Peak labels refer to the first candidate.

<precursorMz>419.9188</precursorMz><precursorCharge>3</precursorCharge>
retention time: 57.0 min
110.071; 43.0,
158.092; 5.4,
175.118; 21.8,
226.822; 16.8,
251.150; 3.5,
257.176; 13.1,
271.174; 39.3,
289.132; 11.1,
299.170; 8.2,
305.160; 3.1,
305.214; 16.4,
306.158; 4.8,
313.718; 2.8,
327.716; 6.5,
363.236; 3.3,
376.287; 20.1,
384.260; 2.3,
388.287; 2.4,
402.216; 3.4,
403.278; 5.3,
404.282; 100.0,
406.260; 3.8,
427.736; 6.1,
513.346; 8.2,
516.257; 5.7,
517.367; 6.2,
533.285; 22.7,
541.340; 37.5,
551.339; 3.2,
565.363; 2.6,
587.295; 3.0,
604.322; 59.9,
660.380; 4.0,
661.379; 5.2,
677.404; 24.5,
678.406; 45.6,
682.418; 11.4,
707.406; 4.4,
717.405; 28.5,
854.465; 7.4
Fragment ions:
y1+: 175.118
y2+: 306.158
y4+: 533.285
y5+: 604.322
y6+: 717.405
y7+: 854.465
y7++: 427.736
b1+: 404.282
b2+: 541.340
b2++: 271.174
b3++: 327.716
b4++: 363.236
y1-NH3+: 158.092
y2-NH3+: 289.132
y3-NH3+: 402.216
y4-NH3+: 516.257
y5-NH3+: 587.295
a1+: 376.287
a2+: 513.346
int(HL): 251.150
int(LAN): 299.170
imm H: 110.071
intact tag: 305.214
Candidates:
* [+304.2071]-VHLANIMR, probability 0.99
Modified residues: a TMTpro tag on the N-terminus
Monoisotopic mass: 1256.7348 Da
Error: -0.2 ppm
Matched intensity: 75%
Stretches of unproven order: N5-I6

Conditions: The sample was digested using trypsin. Measurements were performed with Orbitrap Fusion Lumos as the instrument.